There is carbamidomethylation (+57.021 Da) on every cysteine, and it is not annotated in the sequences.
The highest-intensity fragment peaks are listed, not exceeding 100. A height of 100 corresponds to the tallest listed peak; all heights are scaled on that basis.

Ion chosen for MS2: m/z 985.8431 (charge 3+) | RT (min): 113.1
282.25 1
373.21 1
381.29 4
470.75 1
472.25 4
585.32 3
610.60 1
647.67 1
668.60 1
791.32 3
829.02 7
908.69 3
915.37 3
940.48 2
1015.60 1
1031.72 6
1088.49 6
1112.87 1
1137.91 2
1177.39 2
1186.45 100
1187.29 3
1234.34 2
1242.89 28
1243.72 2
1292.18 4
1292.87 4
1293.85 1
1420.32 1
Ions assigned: 940.48 y8 | 908.69 y16 2+ | 1031.72 y18 2+ +MD | 1088.49 y19 2+ +L | 1186.45 y21 2+ +PV | 791.32 y21 3+ | 1242.89 y22 2+ +L | 829.02 y22 3+ | 1292.18 y23 2+ +V | 915.37 y24 3+ +C | 373.21 b3 +(fo)-IAC | 472.25 b4 +V | 585.32 b5 +L
Potential peptides:
1. (fo)-IACVLPVLMDGIQSHPQKPFYTVGEK	40%
2. none of these	60%
Measured neutral mass: 2954.507 Da

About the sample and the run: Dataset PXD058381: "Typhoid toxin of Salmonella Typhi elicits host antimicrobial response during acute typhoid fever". In terms of species, the sample is from Homo sapiens. The sample: material: blood plasma, immunodepleted of 14 abundant proteins. Digestion: trypsin. Instrument: LTQ Orbitrap Elite; fragmentation: CID. MS2 resolution: low (0.5 m/z tolerance).